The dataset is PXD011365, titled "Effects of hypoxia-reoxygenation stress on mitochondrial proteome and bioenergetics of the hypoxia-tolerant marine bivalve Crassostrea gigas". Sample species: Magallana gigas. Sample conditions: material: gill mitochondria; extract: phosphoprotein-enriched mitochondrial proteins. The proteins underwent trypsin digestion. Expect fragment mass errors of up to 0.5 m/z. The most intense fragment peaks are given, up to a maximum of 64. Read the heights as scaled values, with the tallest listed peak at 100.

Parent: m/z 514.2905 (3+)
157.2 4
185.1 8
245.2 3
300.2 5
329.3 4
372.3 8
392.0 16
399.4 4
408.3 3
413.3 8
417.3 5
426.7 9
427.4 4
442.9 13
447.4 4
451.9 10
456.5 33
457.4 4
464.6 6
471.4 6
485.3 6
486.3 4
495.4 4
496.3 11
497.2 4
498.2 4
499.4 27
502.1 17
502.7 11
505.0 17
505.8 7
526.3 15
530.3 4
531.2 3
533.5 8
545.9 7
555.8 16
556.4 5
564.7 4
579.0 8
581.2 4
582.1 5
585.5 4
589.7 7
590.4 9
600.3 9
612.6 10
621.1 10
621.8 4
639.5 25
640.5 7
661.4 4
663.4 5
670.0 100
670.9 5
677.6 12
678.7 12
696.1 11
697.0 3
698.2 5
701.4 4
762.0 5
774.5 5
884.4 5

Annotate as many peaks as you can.
- 372.3: y3
- 485.3: y4
- 600.3: y5
- 701.4: y6
- 408.3: y7^2
- 451.9: y8^2
- 185.1: b2
- 300.2: b3
- 413.3: b4
- 526.3: b5
- 639.5: b6
- 442.9: y8-H2O^2
- 499.4: y9-H2O^2
- 612.6: y11-H2O^2
- 670.0: y12-H2O^2
- 157.2: a2
- 640.5: b6 iso1

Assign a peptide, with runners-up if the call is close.
ALDLIISNTDLPQK
Reliability: near certain
Close rivals: -

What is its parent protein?
2-amino-3-ketobutyrate coenzyme A ligase, mitochondrial (A0A8W8N4Y9), residues 310 to 323 (shared; other genes: 4).